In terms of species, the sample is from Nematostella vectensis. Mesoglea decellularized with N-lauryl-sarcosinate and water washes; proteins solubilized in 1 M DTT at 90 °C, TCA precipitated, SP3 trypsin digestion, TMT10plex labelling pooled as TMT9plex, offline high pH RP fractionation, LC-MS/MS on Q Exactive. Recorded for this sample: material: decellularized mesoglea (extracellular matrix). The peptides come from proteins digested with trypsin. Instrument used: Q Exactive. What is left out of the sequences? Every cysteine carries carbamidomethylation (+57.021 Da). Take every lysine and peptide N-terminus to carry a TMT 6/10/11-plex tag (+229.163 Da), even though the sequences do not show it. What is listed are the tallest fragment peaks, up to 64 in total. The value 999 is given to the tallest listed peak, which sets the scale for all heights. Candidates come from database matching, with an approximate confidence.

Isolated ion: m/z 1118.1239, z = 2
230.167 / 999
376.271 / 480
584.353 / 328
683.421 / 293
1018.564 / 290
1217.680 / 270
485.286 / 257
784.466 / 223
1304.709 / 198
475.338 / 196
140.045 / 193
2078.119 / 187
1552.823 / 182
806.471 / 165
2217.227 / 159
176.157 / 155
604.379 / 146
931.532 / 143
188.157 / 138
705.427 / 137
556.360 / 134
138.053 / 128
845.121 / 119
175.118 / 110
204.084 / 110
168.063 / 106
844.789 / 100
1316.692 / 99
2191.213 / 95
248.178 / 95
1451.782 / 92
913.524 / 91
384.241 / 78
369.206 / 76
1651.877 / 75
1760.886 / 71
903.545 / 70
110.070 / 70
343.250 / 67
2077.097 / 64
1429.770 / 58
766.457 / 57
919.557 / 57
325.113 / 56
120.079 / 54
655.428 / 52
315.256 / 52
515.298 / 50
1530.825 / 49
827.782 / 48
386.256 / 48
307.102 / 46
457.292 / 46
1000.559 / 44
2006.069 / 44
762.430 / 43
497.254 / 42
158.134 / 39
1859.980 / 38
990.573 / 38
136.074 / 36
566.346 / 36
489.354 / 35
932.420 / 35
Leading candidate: PGTVVTFSPSNITTEVK (confidence 99%)
Formula: C95[13C]8H169N21[15N]2O31; Theoretical neutral mass: 2234.2564 Da; Backbone bonds with an ion: 13 of 16; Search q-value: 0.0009; Neutral mass: 2234.233 Da; Residues whose order the peaks leave open: P1-G2, P9-N11
Fragment matches:
230.167 / 999 (tag ion)
376.271 / 480 (y1)
584.353 / 328 (b4)
683.421 / 293 (b5)
1018.564 / 290 (b8)
1217.680 / 270 (y9)
485.286 / 257 (b3)
784.466 / 223 (b6)
1304.709 / 198 (y10)
475.338 / 196 (y2)
140.045 / 193 (?)
2078.119 / 187 (?)
1552.823 / 182 (y12)
806.471 / 165 (y5)
2217.227 / 159 (?)
176.157 / 155 (?)
604.379 / 146 (y3)
931.532 / 143 (b7)
188.157 / 138 (?)
705.427 / 137 (y4)
556.360 / 134 (a4)
138.053 / 128 (?)
845.121 / 119 (?)
175.118 / 110 (?)
204.084 / 110 (?)
168.063 / 106 (?)
844.789 / 100 (?)
1316.692 / 99 (b11)
2191.213 / 95 (?)
248.178 / 95 (?)
1451.782 / 92 (y11)
913.524 / 91 (b7-18)
384.241 / 78 (b2)
369.206 / 76 (?)
1651.877 / 75 (y13)
1760.886 / 71 (?)
903.545 / 70 (a7)
110.070 / 70 (?)
343.250 / 67 (?)
2077.097 / 64 (?)
1429.770 / 58 (b12)
766.457 / 57 (b6-18)
919.557 / 57 (y6)
325.113 / 56 (?)
120.079 / 54 (F immonium)
655.428 / 52 (a5)
315.256 / 52 (?)
515.298 / 50 (?)
1530.825 / 49 (b13)
827.782 / 48 (?)
386.256 / 48 (?)
307.102 / 46 (?)
457.292 / 46 (a3)
1000.559 / 44 (b8-18)
2006.069 / 44 (?)
762.430 / 43 (?)
497.254 / 42 (?)
158.134 / 39 (?)
1859.980 / 38 (b16)
990.573 / 38 (a8)
136.074 / 36 (?)
566.346 / 36 (b4-18)
489.354 / 35 (?)
932.420 / 35 (?)